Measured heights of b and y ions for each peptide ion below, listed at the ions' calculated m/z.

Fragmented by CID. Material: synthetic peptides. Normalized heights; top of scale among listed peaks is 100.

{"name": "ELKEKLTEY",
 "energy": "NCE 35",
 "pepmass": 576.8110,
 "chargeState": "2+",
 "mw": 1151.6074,
 "peaks": [[182.08, 8, "y_1"], [243.13, 3, "b_2"], [311.12, 6, "y_2"], [327.18, 1, "y_5^2"], [371.23, 4, "b_3"], [412.17, 11, "y_3"], [421.75, 2, "b_7^2"], [455.75, 39, "y_7^2"], [486.27, 31, "b_8^2"], [500.27, 7, "b_4"], [512.29, 100, "y_8^2"], [525.26, 7, "y_4"], [628.37, 4, "b_5"], [653.35, 20, "y_5"], [741.45, 8, "b_6"], [782.39, 32, "y_6"], [842.50, 11, "b_7"], [910.49, 18, "y_7"], [971.54, 6, "b_8"]]}

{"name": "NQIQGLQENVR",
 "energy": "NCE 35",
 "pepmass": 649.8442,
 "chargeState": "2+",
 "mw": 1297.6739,
 "peaks": [[243.11, 45, "b_2"], [274.19, 6, "y_2"], [323.17, 1, "y_5^2"], [356.19, 51, "b_3"], [388.23, 19, "y_3"], [408.22, 2, "y_7^2"], [472.25, 4, "y_8^2"], [484.25, 24, "b_4"], [517.27, 30, "y_4"], [528.79, 45, "y_9^2"], [541.27, 6, "b_5"], [592.82, 23, "y_10^2"], [645.33, 3, "y_5"], [654.36, 2, "b_6"], [758.42, 13, "y_6"], [782.42, 10, "b_7"], [815.44, 99, "y_7"], [911.46, 8, "b_8"], [943.50, 100, "y_8"], [1025.50, 4, "b_9"], [1056.58, 86, "y_9"], [1124.57, 13, "b_10"]]}

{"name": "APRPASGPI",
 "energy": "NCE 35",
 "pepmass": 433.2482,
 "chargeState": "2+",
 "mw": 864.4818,
 "peaks": [[132.10, 1, "y_1"], [169.10, 2, "b_2"], [211.63, 1, "b_4^2"], [229.15, 45, "y_2"], [247.15, 1, "b_5^2"], [286.18, 17, "y_3"], [290.66, 1, "b_6^2"], [319.17, 4, "b_7^2"], [325.20, 18, "b_3"], [349.20, 1, "y_7^2"], [367.70, 100, "b_8^2"], [373.21, 8, "y_4"], [397.73, 18, "y_8^2"], [422.25, 1, "b_4"], [444.25, 1, "y_5"], [493.29, 18, "b_5"], [541.30, 20, "y_6"], [580.32, 25, "b_6"], [637.34, 67, "b_7"], [697.40, 5, "y_7"], [734.39, 1, "b_8"], [794.45, 1, "y_8"]]}

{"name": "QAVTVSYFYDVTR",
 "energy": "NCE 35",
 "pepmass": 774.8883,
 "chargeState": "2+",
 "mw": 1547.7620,
 "peaks": [[276.17, 3, "y_2"], [299.17, 8, "b_3"], [375.24, 5, "y_3"], [400.22, 4, "b_4"], [482.23, 9, "y_7^2"], [490.26, 12, "y_4"], [499.29, 6, "b_5"], [575.28, 1, "y_9^2"], [586.32, 3, "b_6"], [625.81, 4, "y_10^2"], [653.33, 19, "y_5"], [675.34, 2, "y_11^2"], [749.38, 2, "b_7"], [800.39, 36, "y_6"], [896.45, 1, "b_8"], [963.46, 30, "y_7"], [1050.49, 100, "y_8"], [1059.51, 1, "b_9"], [1149.56, 17, "y_9"], [1174.54, 2, "b_10"], [1250.61, 28, "y_10"], [1273.61, 1, "b_11"], [1349.67, 11, "y_11"], [1374.66, 1, "b_12"], [1420.71, 2, "y_12"]]}

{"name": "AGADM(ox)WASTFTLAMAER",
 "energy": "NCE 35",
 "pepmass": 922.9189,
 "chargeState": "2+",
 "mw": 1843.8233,
 "peaks": [[304.16, 6, "y_2"], [315.13, 2, "b_4"], [375.20, 22, "y_3"], [462.17, 7, "b_5"], [469.74, 6, "y_8^2"], [506.24, 27, "y_4"], [520.27, 3, "y_9^2"], [563.78, 4, "y_10^2"], [577.28, 52, "y_5"], [599.30, 4, "y_11^2"], [648.24, 13, "b_6"], [690.36, 24, "y_6"], [692.34, 5, "y_12^2"], [719.28, 27, "b_7"], [765.86, 17, "y_13^2"], [791.41, 58, "y_7"], [806.31, 11, "b_8"], [823.37, 16, "y_14^2"], [858.89, 44, "y_15^2"], [887.40, 11, "y_16^2"], [907.36, 6, "b_9"], [938.48, 42, "y_8"], [1039.52, 29, "y_9"], [1054.43, 8, "b_10"], [1126.56, 100, "y_10"], [1155.48, 14, "b_11"], [1197.59, 74, "y_11"], [1268.56, 9, "b_12"], [1339.60, 12, "b_13"], [1383.67, 34, "y_12"], [1470.64, 8, "b_14"], [1530.71, 3, "y_13"], [1541.68, 4, "b_15"], [1670.72, 11, "b_16"]]}

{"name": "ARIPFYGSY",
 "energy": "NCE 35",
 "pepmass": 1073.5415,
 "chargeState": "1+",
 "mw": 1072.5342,
 "peaks": [[326.13, 1, "y_3"], [341.23, 12, "b_3"], [438.28, 1, "b_4"], [489.20, 14, "y_4"], [585.35, 11, "b_5"], [636.27, 4, "y_5"], [733.32, 100, "y_6"], [748.41, 14, "b_6"], [805.44, 17, "b_7"], [846.40, 39, "y_7"], [892.47, 69, "b_8"], [1002.50, 6, "y_8"]]}

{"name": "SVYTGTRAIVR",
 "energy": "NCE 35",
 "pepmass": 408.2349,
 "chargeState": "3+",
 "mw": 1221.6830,
 "peaks": [[137.60, 1, "y_2^2"], [175.12, 1, "y_1"], [187.11, 8, "b_2"], [274.19, 1, "y_2"], [307.71, 1, "y_5^2"], [350.17, 1, "b_3"], [358.23, 1, "y_6^2"], [383.20, 1, "b_7^2"], [386.74, 2, "y_7^2"], [387.27, 2, "y_3"], [418.72, 1, "b_8^2"], [437.27, 4, "y_8^2"], [451.22, 1, "b_4"], [458.31, 1, "y_4"], [475.26, 1, "b_9^2"], [508.24, 1, "b_5"], [518.80, 100, "y_9^2"], [524.79, 1, "b_10^2"], [568.33, 1, "y_10^2"], [614.41, 1, "y_5"], [715.46, 1, "y_6"], [765.39, 1, "b_7"], [772.48, 1, "y_7"], [836.43, 1, "b_8"]]}